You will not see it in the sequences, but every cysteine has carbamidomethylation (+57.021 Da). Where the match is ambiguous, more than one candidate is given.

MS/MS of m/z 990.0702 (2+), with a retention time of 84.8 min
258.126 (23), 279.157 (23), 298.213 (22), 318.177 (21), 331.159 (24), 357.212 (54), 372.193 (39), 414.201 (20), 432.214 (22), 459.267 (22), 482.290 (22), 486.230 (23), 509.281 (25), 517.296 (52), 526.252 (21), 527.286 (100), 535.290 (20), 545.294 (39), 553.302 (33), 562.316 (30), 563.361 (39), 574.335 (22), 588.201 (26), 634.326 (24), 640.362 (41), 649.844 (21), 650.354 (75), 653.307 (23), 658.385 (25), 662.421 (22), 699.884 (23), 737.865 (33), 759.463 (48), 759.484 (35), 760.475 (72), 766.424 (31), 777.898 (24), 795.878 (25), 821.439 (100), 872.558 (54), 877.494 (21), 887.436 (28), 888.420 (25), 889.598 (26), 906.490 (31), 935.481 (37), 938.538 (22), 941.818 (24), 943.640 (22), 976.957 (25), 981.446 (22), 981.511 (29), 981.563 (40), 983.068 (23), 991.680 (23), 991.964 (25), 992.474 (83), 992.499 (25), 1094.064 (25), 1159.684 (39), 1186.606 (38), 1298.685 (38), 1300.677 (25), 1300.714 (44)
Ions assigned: {"563.36": "y5", "662.42": "y6 +V", "759.48": "y7 +P", "872.56": "y8 +L", "545.29": "b5", "658.39": "b6 +I", "821.44": "b7 +Y", "935.48": "b8 +N", "527.29": "b5-H2O", "640.36": "b6-H2O", "1300.68": "b12-NH3", "650.35": "b12-H2O 2+", "699.88": "b13-H2O 2+", "517.30": "a5", "981.56": "precursor-NH3 2+"}
Call: DKTTVIYNTALPVIFGVK, 90%
Formula: C93H151N21O26 | Calculated mass: 1978.1139 Da | Precursor error: +6.0 ppm | Bonds covered: 8 of 17 | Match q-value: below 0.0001 | Order not shown by the fragments: D1-V5, T9-A10, I14-K18

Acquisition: The biological material was derived from Adineta vaga. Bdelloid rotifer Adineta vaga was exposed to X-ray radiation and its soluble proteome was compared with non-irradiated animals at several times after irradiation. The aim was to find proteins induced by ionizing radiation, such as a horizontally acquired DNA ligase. Digestion: trypsin. Spectra were acquired on timsTOF Pro.